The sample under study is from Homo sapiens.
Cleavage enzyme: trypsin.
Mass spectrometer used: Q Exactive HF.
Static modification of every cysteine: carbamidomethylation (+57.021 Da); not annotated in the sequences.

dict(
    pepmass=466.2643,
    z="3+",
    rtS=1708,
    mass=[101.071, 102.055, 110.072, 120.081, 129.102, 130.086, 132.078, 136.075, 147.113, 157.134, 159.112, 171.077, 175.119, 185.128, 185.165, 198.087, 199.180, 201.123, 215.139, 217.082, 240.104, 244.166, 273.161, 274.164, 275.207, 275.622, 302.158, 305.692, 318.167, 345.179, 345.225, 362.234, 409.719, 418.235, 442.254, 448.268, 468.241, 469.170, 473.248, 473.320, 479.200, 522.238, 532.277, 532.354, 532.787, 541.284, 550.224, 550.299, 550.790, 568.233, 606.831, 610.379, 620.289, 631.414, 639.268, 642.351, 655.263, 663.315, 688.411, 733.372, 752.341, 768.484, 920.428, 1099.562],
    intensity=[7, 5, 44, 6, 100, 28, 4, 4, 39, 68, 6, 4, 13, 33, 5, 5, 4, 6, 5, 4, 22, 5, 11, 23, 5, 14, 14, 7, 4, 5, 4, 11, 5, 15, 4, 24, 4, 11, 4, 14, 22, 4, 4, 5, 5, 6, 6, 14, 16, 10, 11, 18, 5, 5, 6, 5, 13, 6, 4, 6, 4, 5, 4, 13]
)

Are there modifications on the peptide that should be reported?
The answer is no.

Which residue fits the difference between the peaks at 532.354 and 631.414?
Subtraction gives 99.060, which matches the residue mass of valine (V) (99.068).

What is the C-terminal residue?
Lysine, K.

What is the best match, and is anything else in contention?
LAISEDHVASVKK
Confidence in the match: 99%

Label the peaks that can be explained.
147.113	y1
275.207	y2
532.354	y5
631.414	y6
768.484	y7
442.254	y8++
1099.562	y10
550.299	y10++
606.831	y11++
642.351	y12++
185.128	b2
129.102	y1-H2O
130.086	y1-NH3
541.284	y10-H2O++
157.134	a2
469.170	int(SEDH)
102.055	immonium E
110.072	immonium H

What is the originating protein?
Echinoderm microtubule-associated protein-like 4 (EML4, Q9HC35), residues 52 to 64.

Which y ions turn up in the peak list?
y1, y2, y5, y6, y7, y8, y10, y11 and y12.

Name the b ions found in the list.
b2.